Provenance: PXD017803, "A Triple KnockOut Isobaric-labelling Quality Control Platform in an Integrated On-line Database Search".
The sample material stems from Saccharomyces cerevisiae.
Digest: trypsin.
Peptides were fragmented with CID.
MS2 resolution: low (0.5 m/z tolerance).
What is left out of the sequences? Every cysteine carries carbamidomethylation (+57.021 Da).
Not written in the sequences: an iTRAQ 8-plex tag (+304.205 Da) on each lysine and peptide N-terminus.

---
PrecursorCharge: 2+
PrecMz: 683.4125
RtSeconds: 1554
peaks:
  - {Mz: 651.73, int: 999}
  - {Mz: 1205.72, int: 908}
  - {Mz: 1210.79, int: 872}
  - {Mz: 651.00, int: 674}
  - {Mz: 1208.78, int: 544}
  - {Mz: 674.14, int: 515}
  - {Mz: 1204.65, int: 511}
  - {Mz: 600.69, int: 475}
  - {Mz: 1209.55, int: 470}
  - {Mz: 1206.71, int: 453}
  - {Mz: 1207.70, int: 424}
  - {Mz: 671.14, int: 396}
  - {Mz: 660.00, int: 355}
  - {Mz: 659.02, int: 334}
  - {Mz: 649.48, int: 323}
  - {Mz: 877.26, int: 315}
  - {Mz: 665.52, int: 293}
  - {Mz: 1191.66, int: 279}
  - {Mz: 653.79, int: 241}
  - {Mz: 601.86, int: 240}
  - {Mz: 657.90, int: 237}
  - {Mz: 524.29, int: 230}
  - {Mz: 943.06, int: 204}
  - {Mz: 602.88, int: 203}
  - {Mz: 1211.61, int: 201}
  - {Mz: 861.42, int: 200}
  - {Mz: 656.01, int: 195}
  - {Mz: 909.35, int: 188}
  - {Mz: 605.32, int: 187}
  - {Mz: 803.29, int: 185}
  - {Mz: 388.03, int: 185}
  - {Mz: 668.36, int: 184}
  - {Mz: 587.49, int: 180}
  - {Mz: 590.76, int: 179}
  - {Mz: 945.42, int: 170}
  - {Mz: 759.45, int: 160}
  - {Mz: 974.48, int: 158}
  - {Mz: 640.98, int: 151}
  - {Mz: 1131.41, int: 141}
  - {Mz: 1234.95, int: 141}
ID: SNVLLFNVR [high]
Modified residues: only the fixed ones | Formula: C55[13C]7H104N17[15N]O16 | Monoisotopic mass: 1364.8083 Da | Precursor mass error: +1.6 ppm | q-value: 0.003 | Protein: U3 small nucleolar RNA-associated protein 21 (UTP21, Q06078) | Protein positions: 186-194 | Measured neutral mass: 1364.810 Da | Order taken from the database: N2-V3, L4-F6, N7-V8
Ion assignments: [(388.03, "y3"), (974.48, "y8"), (605.32, "b3"), (1191.66, "b8"), (587.49, "b3-H2O"), (674.14, "parent-H2O++")]